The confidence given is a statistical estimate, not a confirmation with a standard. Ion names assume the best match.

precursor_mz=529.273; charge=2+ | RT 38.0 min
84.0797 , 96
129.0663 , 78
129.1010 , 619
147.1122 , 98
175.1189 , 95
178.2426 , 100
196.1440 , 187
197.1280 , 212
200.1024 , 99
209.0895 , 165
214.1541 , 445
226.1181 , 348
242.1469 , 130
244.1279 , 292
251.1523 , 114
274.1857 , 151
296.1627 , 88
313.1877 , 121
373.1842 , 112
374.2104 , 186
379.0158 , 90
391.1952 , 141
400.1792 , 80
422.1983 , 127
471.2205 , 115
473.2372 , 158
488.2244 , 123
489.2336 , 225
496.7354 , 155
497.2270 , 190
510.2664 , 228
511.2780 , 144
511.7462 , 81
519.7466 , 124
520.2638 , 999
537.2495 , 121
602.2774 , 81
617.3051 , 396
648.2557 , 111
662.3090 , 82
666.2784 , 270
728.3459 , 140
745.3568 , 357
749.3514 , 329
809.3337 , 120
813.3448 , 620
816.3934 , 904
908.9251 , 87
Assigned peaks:
ion	m/z
precursor-H2O 2+	520.2638
y7	816.3934
a2	214.1541
y5	617.3051
y6	745.3568
y4	489.2336
y3	374.2104
y6-NH3	728.3459
b2	242.1469
b3	313.1877
y6 2+	373.1842
int(AQ)	200.1024
y1	175.1189
b3-NH3	296.1627
Putative peptide: QIAQQDAQR
Assignment confidence: confident
Molecular formula: C42H72N16O16
Monoisotopic mass: 1056.5312 Da
Share of listed intensity explained: 42%

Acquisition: Experimental condition: organism: Saccharomyces cerevisiae. Proteins were subjected to digestion with trypsin. Fragmentation technique: HCD.